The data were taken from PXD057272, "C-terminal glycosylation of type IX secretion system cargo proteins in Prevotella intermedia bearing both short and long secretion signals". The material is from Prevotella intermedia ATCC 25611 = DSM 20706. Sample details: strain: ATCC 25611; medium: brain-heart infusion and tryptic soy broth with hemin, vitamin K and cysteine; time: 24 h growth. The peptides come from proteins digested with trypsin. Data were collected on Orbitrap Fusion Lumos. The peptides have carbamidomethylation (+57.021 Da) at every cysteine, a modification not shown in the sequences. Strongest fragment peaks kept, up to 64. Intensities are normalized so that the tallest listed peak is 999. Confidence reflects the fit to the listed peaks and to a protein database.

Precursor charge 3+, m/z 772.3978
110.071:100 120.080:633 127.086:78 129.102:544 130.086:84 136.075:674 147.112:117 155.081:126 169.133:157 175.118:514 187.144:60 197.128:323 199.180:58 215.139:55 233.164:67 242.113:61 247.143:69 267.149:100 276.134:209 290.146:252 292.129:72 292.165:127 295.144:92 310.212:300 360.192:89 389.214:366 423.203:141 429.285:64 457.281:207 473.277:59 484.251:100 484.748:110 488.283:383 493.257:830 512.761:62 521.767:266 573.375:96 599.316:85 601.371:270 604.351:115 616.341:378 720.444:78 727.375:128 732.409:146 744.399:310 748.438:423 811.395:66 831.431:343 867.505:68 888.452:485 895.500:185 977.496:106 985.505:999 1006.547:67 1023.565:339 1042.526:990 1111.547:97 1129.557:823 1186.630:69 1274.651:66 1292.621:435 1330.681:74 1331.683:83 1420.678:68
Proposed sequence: KYPVIFFQYSGPGSQQVVDR
Match confidence: firm
Modifications: none
Monoisotopic mass: 2314.1746 Da
Explained intensity: 90%
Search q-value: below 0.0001
Observed mass: 2314.172 Da
Order not fixed by the main ion series: K1-Y2, Q16-V18
Fragment annotation: F immonium 120.080, int GP-CO 127.086, Y immonium 136.075, int GP 155.081, int PV-CO 169.133, y1 175.118, int PV 197.128, int SGP 242.113, int FF-CO 267.149, int FQ 276.134, y2 290.146, int QY 292.129, b2 292.165, int FF 295.144, int PVI 310.212, int YPV 360.192, b3 389.214, int FFQ 423.203, int PVIF 457.281, int YPVI 473.277, y9-H2O++ 484.251, y9-NH3++ 484.748, b4 488.283, y9++ 493.257, y10-H2O++ 512.761, y10++ 521.767, a5 573.375, y5-NH3 599.316, b5 601.371, int PVIFF 604.351, y5 616.341, a6 720.444, y6-NH3 727.375, int PVIFFQ 732.409, y6 744.399, b6 748.438, y7 831.431, y8 888.452, b7 895.500, y9 985.505, b8-NH3 1006.547, b8 1023.565, y10 1042.526, y11-H2O 1111.547, y11 1129.557, b9 1186.630, y12 1292.621, b11 1330.681, b11 isotope 1331.683, y13 1420.678